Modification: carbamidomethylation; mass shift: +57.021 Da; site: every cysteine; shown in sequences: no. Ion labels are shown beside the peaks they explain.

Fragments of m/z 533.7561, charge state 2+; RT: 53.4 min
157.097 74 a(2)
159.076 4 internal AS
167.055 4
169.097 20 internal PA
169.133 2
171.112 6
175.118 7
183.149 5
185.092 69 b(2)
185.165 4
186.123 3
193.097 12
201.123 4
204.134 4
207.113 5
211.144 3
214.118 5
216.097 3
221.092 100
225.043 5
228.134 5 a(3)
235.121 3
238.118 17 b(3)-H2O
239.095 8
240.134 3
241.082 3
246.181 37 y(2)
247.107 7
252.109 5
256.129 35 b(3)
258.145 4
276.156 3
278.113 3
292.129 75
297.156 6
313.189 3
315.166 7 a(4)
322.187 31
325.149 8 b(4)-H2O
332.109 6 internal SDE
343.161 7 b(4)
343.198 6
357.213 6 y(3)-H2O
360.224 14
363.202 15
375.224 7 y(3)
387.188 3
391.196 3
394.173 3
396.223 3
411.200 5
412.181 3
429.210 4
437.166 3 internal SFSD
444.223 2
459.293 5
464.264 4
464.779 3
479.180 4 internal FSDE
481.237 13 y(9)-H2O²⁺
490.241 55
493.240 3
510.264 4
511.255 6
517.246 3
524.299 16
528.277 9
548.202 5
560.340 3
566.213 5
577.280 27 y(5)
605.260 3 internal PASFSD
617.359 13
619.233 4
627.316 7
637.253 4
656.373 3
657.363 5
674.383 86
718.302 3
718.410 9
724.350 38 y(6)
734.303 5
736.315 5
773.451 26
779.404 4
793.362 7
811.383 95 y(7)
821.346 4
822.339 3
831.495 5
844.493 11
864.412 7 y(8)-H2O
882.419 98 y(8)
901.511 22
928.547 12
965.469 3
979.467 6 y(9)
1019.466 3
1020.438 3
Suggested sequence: SPASFSDEVK
ID confidence: 99%
Mods: none
Chemical formula: C46H71N11O18
Intensity explained: 44%
Cleavages seen: 7 of 9
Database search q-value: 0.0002
Protein match: Probable aspartate/prephenate aminotransferase (aspC, O67781)
Location: 219-228
Organism: Aquifex aeolicus
Measured neutral mass: 1065.498 Da
Specificity: one end was not made by the enzyme
Stretches of unproven order: S6-D7, V9-K10

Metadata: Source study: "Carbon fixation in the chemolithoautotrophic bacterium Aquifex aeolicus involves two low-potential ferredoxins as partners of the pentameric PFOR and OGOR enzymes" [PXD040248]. Sampled organism(s): Aquifex aeolicus. The sample: strain: VF5; material: cells; medium: SME mineral medium with thiosulfate under H2/CO2; time: late exponential phase; extract: total protein extract (5% SDS), S-Trap digestion. Digestion was done with trypsin. Instrument: Q Exactive; fragmentation: HCD.